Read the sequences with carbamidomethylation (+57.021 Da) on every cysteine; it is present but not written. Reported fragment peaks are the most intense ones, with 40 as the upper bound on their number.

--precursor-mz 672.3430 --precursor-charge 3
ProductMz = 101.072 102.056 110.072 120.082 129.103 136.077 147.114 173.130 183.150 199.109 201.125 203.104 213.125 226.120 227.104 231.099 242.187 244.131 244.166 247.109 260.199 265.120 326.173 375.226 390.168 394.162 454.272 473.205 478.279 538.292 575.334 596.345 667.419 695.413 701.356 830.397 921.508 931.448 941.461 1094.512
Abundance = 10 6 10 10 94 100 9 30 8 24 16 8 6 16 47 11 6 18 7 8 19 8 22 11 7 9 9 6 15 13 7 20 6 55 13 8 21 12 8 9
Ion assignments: y_2 = 260.20 | y_3 = 375.23 | y_4 = 538.29 | y_5 = 701.36 | y_6 = 830.40 | y_7 = 931.45 | y_8 = 1094.51 | b_6 = 596.35 | b_7 = 695.41 | b_9 = 921.51 | y_2-H2O = 242.19 | a_2 = 101.07 | a_7 = 667.42 | internal-PE-CO = 199.11 | internal-TE-CO = 203.10 | internal-PE = 227.10 | internal-TE = 231.10 | internal-DK = 244.13 | internal-YT-H2O = 247.11 | internal-YT = 265.12 | internal-PEV = 326.17 | internal-PEY = 390.17 | internal-EYT = 394.16 | internal-KPEV = 454.27 | immonium E = 102.06 | immonium Y = 136.08
Hits:
  AGLKPEVPEYTEYYDKL, 99%
Precursor mass error: +6.8 ppm
Intensity explained: 67%
Protein: Elongation factor 2 (EFT2, Q5A0M4)
Taxon: Candida albicans

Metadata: Organism(s): Candida albicans. Protease: trypsin. Tandem mass spectra were obtained on LTQ Orbitrap Elite by means of HCD fragmentation.